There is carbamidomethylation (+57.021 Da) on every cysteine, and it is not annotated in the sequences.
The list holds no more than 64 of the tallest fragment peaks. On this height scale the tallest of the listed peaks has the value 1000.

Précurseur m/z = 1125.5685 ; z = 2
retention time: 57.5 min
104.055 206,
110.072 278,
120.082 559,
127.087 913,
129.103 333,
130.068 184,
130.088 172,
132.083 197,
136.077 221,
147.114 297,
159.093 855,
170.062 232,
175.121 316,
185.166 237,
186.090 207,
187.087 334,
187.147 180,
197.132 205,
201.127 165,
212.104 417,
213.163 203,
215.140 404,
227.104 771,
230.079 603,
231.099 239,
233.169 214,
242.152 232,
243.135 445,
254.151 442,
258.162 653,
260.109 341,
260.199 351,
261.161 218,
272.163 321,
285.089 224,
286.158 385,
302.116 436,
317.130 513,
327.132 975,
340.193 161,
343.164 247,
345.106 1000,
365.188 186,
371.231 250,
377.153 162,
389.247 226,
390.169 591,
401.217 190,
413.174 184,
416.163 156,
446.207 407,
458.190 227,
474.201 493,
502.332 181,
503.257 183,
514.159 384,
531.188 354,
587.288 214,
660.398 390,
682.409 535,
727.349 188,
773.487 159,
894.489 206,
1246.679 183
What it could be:
1. VWDNDLFNPNDFLGTLELK (90%)
Modifications: none; Formula: C104H152N24O32; Theoretical neutral mass: 2249.1004 Da; Precursor error: +9.8 ppm; Explained intensity: 43%; Cleavages seen: 8 of 18
Labelled peaks: immonium F at 120.082, y(1)-H2O at 129.103, y(1)-NH3 at 130.088, y(1) at 147.114, immonium W at 159.093, internal-LGT-H2O at 254.151, a(2) at 258.162, y(2) at 260.199, internal-LGT at 272.163, b(2) at 286.158, internal-PND at 327.132, internal-NDL at 343.164, internal-DND at 345.106, y(3)-H2O at 371.231, y(3) at 389.247, internal-WDN at 416.163, internal-DNDL at 458.190, internal-PNDF at 474.201, y(4) at 502.332, internal-WDND at 531.188, internal-PNDFL at 587.288, y(6) at 660.398, y(7) at 773.487, y(11) at 1246.679

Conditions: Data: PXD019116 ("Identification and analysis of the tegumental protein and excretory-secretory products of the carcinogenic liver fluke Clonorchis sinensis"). Organisms in this study: Rattus norvegicus and Clonorchis sinensis. Proteolysis was carried out with trypsin. For these measurements the instrument was LTQ Orbitrap Elite.